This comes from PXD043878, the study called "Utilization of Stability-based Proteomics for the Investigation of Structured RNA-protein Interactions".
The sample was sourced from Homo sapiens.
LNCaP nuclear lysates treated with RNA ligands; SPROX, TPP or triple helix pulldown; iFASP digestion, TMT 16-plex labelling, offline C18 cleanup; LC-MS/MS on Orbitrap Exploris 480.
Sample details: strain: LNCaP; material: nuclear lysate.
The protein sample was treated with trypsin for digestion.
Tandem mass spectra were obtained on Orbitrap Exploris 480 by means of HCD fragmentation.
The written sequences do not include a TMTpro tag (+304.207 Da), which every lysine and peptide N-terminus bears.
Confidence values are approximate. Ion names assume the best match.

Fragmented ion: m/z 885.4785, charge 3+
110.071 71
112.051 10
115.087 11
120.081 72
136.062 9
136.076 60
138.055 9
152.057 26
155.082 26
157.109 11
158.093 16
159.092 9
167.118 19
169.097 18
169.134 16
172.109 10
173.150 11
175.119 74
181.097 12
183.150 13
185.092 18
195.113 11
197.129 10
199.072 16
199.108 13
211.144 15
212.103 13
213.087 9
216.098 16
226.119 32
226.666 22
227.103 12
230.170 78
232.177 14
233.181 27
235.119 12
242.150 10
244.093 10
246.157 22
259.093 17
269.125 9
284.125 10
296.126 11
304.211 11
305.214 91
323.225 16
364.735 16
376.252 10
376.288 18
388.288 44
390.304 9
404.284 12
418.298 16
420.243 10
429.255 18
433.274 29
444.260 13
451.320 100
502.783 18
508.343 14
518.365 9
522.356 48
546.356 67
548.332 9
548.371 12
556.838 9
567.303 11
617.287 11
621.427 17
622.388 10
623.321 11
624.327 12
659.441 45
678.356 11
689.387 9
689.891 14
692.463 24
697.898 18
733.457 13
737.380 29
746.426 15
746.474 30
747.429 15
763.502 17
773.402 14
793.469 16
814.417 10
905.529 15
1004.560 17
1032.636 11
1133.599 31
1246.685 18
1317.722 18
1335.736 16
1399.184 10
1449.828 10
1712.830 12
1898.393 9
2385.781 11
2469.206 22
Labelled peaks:
451.320	y1
522.356	y2
621.427	y3
692.463	y4
763.502	y5
1032.636	y8
433.274	b2
546.356	b3
659.441	b4
746.474	b5
1004.560	b7
1133.599	b8
1246.685	b9
1317.722	b10
518.365	a3
242.150	internal AAV
305.214	cleaved tag
Best hit: GAILSEEELAAM[Oxidation]SPTAAAVAK, probability 0.90
Molecular formula: C103[13C]14H198N24[15N]4O38S
Theoretical neutral mass: 2653.4494 Da
Precursor mass error: -13.4 ppm
Cleavages seen: 14 of 20
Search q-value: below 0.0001
Source protein: Nucleoprotein TPR (TPR, P12270)
Protein's organism: Homo sapiens
Neutral mass: 2653.414 Da
Stretches of unproven order: G1-A2, A11-S13, P14-A16